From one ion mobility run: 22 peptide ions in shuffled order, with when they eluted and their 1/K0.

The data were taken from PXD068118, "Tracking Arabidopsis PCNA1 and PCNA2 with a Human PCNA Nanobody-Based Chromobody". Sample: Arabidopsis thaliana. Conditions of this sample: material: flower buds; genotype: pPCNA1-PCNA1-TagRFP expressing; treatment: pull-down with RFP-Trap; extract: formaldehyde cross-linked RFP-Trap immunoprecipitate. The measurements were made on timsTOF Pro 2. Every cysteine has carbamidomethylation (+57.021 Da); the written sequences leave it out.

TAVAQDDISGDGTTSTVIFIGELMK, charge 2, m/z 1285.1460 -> 1/K0 1.219, RT 76.5 min
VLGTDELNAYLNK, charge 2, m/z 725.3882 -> 1/K0 0.984, RT 50.9 min
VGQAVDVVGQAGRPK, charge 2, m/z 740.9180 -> 1/K0 1.076, RT 18.4 min
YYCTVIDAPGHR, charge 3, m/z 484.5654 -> 1/K0 0.797, RT 23.2 min
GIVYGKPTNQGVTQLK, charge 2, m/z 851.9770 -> 1/K0 1.090, RT 23.8 min
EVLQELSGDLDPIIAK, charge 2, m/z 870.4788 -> 1/K0 1.093, RT 69.6 min
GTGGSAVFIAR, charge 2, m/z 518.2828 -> 1/K0 0.855, RT 26.2 min
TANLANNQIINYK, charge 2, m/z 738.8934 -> 1/K0 0.997, RT 33.1 min
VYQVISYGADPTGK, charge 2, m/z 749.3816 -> 1/K0 0.980, RT 33.7 min
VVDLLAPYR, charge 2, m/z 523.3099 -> 1/K0 0.849, RT 51.7 min
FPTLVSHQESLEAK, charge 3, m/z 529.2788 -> 1/K0 0.805, RT 35.3 min
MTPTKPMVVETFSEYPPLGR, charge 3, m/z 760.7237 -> 1/K0 0.913, RT 59.4 min
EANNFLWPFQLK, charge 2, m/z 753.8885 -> 1/K0 1.007, RT 76.0 min
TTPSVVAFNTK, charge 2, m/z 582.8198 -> 1/K0 0.874, RT 31.3 min
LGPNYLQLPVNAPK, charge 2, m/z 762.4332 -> 1/K0 1.032, RT 58.0 min
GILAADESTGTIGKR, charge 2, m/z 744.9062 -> 1/K0 1.030, RT 24.1 min
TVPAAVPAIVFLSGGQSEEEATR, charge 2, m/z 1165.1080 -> 1/K0 1.220, RT 72.6 min
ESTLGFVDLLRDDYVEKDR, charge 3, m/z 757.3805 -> 1/K0 0.973, RT 67.1 min
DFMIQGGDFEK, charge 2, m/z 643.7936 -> 1/K0 0.917, RT 45.2 min
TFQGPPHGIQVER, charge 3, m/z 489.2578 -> 1/K0 0.766, RT 24.7 min
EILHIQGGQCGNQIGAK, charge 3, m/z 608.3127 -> 1/K0 0.822, RT 26.4 min
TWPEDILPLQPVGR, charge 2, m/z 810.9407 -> 1/K0 1.023, RT 72.3 min